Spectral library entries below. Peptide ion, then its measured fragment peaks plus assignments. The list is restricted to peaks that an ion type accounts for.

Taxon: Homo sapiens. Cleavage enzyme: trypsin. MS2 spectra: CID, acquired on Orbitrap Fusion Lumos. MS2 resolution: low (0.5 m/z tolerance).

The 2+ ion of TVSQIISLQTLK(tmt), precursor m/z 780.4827
376.23 <10000> "y1"
377.18 <717> "y1 13C"
489.29 <5278> "y2"
490.28 <791> "y2 13C"
529.23 <1288> "b5"
590.35 <3787> "y3"
624.31 <2499> "b6-H2O"
642.37 <1444> "b6"
680.42 <851> "y10++"
700.30 <1348> "y4-H2O"
711.26 <1337> "b7-H2O"
718.40 <5674> "y4"
719.42 <1100> "y4 13C"
729.38 <542> "b7"
771.55 <2231> "precursor-H2O++"
824.39 <3115> "b8-H2O"
831.46 <3250> "y5"
832.28 <1111> "y5 13C"
842.50 <1788> "b8"
918.54 <6021> "y6"
919.47 <1271> "y6 13C"
970.41 <986> "b9"
971.41 <536> "b9 13C"
1031.56 <3574> "y7"
1032.64 <1412> "y7 13C"
1053.39 <641> "b10-H2O"
1071.46 <1580> "b10"
1072.47 <502> "b10 13C"
1166.61 <3286> "b11-H2O"
1184.55 <1830> "b11"
1185.52 <944> "b11 13C"
Certainty: firm

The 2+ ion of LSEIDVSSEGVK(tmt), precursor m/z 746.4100
376.24 <10000> "y1"
377.25 <1037> "y1 13C"
475.34 <1608> "y2"
532.31 <6343> "y3"
558.26 <803> "b5"
639.30 <1552> "b6-H2O"
657.28 <1963> "b6"
661.35 <2030> "y4"
737.36 <1833> "precursor-H2O++"
817.42 <1083> "y6-H2O"
835.41 <6675> "y6"
934.55 <1327> "y7"
942.36 <922> "b9-H2O"
960.36 <2166> "b9"
1049.45 <2249> "y8"
1098.41 <1273> "b11-H2O"
1116.46 <3799> "b11"
1117.39 <1201> "b11 13C"
Certainty: firm

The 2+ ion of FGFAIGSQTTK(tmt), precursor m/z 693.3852
352.09 <765> "b3"
376.23 <4187> "y1"
395.15 <790> "a4"
423.13 <1884> "b4"
477.30 <2600> "y2"
517.75 <614> "y8++"
536.25 <2600> "b5"
578.30 <3733> "y3"
593.32 <1172> "b6"
684.43 <1704> "precursor-H2O++"
706.42 <1625> "y4"
790.41 <660> "b8-H2O"
793.35 <2749> "y5"
808.32 <1486> "b8"
809.28 <944> "b8 13C"
850.44 <10000> "y6"
851.45 <1748> "y6 13C"
891.28 <743> "b9-H2O"
909.38 <856> "b9"
963.48 <2185> "y7"
1010.43 <868> "b10"
Certainty: firm